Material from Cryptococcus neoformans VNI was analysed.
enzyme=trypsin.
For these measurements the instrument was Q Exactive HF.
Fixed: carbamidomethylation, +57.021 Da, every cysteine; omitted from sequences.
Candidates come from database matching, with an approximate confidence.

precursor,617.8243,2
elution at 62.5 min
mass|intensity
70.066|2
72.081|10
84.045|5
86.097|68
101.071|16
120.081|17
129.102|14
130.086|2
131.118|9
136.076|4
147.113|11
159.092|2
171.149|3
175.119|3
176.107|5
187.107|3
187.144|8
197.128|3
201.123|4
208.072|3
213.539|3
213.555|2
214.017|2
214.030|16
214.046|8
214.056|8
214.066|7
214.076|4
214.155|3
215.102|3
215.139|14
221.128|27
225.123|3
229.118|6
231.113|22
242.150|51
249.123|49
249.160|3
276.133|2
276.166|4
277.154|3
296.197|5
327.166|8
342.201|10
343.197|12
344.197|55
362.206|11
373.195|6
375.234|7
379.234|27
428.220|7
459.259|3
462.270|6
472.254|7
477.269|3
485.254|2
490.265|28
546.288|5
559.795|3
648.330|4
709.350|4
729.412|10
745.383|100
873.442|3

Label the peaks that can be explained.
175.119 (y(1) +R) | 276.166 (y(2) +T) | 375.234 (y(3) +V) | 648.330 (y(6) +GTD) | 373.195 (y(7)^2+ +P) | 873.442 (y(8) +Q) | 249.123 (b(2) +FT) | 362.206 (b(3) +L) | 490.265 (b(4) +Q) | 745.383 (b(7) +PGT) | 428.220 (y(8)-H2O^2+) | 485.254 (y(9)-NH3^2+) | 231.113 (b(2)-H2O) | 344.197 (b(3)-H2O) | 472.254 (b(4)-H2O) | 221.128 (a(2)) | 462.270 (a(4)) | 187.107 (int(DV-CO)) | 187.144 (int(TL-CO)) | 197.128 (int(TL-H2O)) | 201.123 (int(VT)) | 214.155 (int(LQ-CO)) | 215.102 (int(DV)) | 215.139 (int(TL)) | 242.150 (int(LQ)) | 343.197 (int(TLQ)) | 70.066 (immonium P) | 72.081 (immonium V) | 84.045 (immonium Q-NH3) | 86.097 (immonium L/I) | 101.071 (immonium Q) | 120.081 (immonium F)

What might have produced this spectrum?
FTLQPGTDVTR
Match probability: 99%
Alternatives: none found

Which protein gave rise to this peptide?
Glycogen debranching enzyme (CNAG_04879, J9VS96), residues 82 to 92.

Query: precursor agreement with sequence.
Calc. m/z 617.8250, error -1.1 ppm.

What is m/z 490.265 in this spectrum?
Peak at m/z 490.265, assigned b(4): the first 4 residues (FTLQ), charge 1+.